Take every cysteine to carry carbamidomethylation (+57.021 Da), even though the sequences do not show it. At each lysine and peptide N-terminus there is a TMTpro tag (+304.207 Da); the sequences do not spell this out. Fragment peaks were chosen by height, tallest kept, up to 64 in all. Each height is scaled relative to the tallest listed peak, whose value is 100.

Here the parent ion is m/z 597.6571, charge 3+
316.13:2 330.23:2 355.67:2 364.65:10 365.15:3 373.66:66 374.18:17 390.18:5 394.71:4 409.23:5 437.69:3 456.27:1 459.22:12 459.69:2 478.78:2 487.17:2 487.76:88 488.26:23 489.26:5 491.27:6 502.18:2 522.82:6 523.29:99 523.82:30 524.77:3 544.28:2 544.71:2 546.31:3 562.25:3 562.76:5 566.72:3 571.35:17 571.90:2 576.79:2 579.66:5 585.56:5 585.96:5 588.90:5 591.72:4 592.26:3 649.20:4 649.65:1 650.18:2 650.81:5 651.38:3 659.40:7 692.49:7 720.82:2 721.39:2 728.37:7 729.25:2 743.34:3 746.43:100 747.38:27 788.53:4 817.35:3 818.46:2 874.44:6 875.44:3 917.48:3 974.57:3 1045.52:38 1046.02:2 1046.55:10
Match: AIGLEEGAPGTTGSAR
Estimated probability: 99%
PTMs: only the fixed ones
Chemical formula: C69[13C]7H128N20[15N]2O27
Theoretical neutral mass: 1789.9495 Da
Cleavages seen: 10 of 15
Protein's organism: Streptomyces formicae
Measured neutral mass: 1789.949 Da
Peaks accounted for: 364.65 y8-H2O++, 373.66 y8++, 390.18 y4, 409.23 y9++, 437.69 y10++, 459.22 b6++, 487.76 b7++, 491.27 y5, 502.18 y11++, 523.29 b8++, 546.31 b3, 566.72 y12++, 571.90 b9++, 592.26 y6, 650.81 b11++, 659.40 b4, 728.37 y8-H2O, 729.25 y8-H2O iso1, 746.43 y8, 747.38 y8 iso1, 788.53 b5, 817.35 y9, 818.46 y9 iso1, 874.44 y10, 875.44 y10 iso1, 917.48 b6, 974.57 b7, 1045.52 b8

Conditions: The biological source of the sample is Streptomyces formicae. Sample conditions: material: whole-cell biomass; medium: SFM agar; time: 5 days growth. Cleavage enzyme: trypsin. MS/MS on Orbitrap Eclipse, fragmentation by CID. Expect fragment mass errors of up to 0.5 m/z.